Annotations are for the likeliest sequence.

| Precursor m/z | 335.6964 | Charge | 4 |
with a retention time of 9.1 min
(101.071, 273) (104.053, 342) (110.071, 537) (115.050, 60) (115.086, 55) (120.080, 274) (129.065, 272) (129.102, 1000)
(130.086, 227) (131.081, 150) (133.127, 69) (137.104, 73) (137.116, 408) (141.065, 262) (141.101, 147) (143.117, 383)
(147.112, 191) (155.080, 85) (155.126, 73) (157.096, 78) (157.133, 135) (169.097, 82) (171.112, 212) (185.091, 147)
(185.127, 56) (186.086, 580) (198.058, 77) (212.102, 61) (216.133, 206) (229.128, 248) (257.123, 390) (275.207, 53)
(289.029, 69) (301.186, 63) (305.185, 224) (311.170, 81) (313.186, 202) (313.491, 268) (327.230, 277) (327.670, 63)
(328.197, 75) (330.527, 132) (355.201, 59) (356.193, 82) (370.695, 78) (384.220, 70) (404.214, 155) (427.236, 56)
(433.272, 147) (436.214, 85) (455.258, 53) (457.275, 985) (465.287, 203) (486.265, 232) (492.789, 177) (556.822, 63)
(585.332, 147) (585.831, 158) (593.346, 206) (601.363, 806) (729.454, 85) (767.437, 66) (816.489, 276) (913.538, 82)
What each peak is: 147.11 = y1, 275.21 = y2, 433.27 = y4, 601.36 = y6, 301.19 = y6++, 729.45 = y7, 816.49 = y8, 913.54 = y9, 457.28 = y9++, 305.19 = y9+++, 492.79 = y10++, 556.82 = y12++, 585.33 = y13++, 171.11 = b2, 356.19 = b5, 129.10 = y1-H2O, 130.09 = y1-NH3, 143.12 = a2, 328.20 = a5, 186.09 = internal-AGG, 257.12 = internal-AGGA, 313.19 = internal-PSK, 384.22 = internal-APSK, 455.26 = internal-PASAK, 585.83 = y13++ M+1
Sequence: VAGGAAPSKPASAKK
Chance of being right: 0.99
Mods: none
Molecular formula: C58H102N18O18
Theoretical neutral mass: 1338.7619 Da
Error: -4.1 ppm
Share of listed intensity explained: 52%
Bonds covered: 10 of 14
Precursor neutral mass: 1338.756 Da
Order not fixed by the main ion series: V1-A2, G4-A5, P10-A11, S12-A13

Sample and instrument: Derived from Homo sapiens. The sample: extract: whole proteome; method: triplex SILAC (light/medium/heavy), basic reversed-phase fractionation, Q Exactive; silac mix: light lenalidomide 1 uM, medium lenalidomide 10 uM, heavy DMSO; fraction: 21. Proteolysis: trypsin. The technique used to fragment the peptides was HCD.